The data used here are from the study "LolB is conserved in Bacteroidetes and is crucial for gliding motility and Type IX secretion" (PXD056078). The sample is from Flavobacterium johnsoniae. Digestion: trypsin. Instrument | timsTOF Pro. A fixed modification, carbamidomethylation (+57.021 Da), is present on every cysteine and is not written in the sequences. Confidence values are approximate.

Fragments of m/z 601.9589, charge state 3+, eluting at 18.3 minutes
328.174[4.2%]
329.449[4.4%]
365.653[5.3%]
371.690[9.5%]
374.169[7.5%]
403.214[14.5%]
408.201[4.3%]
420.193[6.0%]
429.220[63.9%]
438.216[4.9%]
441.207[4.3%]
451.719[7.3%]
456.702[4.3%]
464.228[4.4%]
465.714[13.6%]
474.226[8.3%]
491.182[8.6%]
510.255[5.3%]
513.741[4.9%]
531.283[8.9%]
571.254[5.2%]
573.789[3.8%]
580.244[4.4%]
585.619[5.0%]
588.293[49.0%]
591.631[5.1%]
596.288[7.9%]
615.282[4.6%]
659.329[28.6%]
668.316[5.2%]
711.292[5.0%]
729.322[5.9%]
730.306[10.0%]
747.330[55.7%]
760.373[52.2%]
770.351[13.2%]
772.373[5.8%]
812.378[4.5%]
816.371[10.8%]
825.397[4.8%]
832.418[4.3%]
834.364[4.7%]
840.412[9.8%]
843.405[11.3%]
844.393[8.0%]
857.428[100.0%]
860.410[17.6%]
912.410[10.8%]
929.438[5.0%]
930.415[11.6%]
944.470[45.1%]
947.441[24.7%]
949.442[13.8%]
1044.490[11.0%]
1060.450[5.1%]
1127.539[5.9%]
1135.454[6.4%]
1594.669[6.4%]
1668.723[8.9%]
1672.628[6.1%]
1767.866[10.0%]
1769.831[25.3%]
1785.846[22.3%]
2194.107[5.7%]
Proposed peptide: QKNSSSDISPTAGQMPR (0.90)
PTMs: none
Formula: C72H122N24O28S
Monoisotopic mass: 1802.8581 Da
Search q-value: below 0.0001
Precursor neutral mass: 1802.855 Da
Peak assignments:
403.214: y3+ +MPR
588.293: y5+ +GQ
659.329: y6+ +A
760.373: y7+ +T
857.428: y8+ +P
429.220: y8++
944.470: y9+ +S
747.330: b7+
374.169: b7++
860.410: b8+ +I
947.441: b9+ +S
474.226: b9++
1044.490: b10+ +P
371.690: y7-H2O++
840.412: y8-NH3+
464.228: y9-NH3++
441.207: b4-NH3+
615.282: b6-NH3+
729.322: b7-H2O+
730.306: b7-NH3+
365.653: b7-NH3++
929.438: b9-H2O+
930.415: b9-NH3+
465.714: b9-NH3++
513.741: b10-H2O++
1127.539: b11-H2O+
832.418: a8+
596.288: precursor-NH3+++